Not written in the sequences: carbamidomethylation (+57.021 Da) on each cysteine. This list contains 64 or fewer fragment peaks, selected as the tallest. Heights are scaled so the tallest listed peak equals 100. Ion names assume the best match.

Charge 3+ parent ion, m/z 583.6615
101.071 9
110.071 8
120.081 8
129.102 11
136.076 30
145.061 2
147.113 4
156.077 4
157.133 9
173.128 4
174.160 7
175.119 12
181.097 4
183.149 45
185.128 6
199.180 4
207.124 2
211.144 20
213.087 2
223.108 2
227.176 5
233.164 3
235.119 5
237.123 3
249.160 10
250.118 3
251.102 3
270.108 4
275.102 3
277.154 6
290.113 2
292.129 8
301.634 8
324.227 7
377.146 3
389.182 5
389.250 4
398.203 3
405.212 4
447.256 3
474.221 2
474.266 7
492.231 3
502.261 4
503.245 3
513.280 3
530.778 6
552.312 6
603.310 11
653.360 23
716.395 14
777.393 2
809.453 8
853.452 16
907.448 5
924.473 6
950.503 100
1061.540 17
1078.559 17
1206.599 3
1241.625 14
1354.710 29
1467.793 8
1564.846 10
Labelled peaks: 175.12 y1 +R | 474.27 y4 +ALD | 603.31 y5 +E | 716.40 y6 +L | 853.45 y7 +H | 950.50 y8 +P | 1078.56 y9 +Q | 1241.63 y10 +Y | 1354.71 y11 +L | 1467.79 y12 +I | 1564.85 y13 +P | 185.13 b2 +LA | 1061.54 y9-17 | 530.78 y9-18(2+) | 157.13 a2 | 183.15 int. PI-28 | 199.18 int. IL-28 | 207.12 int. PH-28 | 211.14 int. PI | 227.18 int. IL | 235.12 int. PH | 249.16 int. LY-28 | 277.15 int. LY | 292.13 int. YQ | 324.23 int. PIL | 389.18 int. YQP | 405.21 int. LYQ | 101.07 immonium Q | 110.07 immonium H | 136.08 immonium Y
Interpretation: LAPILYQPHLEALDR
P(correct): 0.99
Elemental formula: C81H129N21O22
Calculated mass: 1747.9621 Da
Error: +0.3 ppm
Backbone bonds with an ion: 11 of 14
Residues whose order the peaks leave open: L1-A2, A12-D14

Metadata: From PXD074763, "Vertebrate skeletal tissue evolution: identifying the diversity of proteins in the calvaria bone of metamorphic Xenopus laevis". The sample originates from Xenopus laevis. Sample details: material: calvaria bone (frontoparietal); time: stage NF60 (metamorphic tadpole). Proteins were digested with trypsin. Instrument used: Q Exactive HF-X. Fragments with a clear isotope pattern were recalculated as singly charged ions.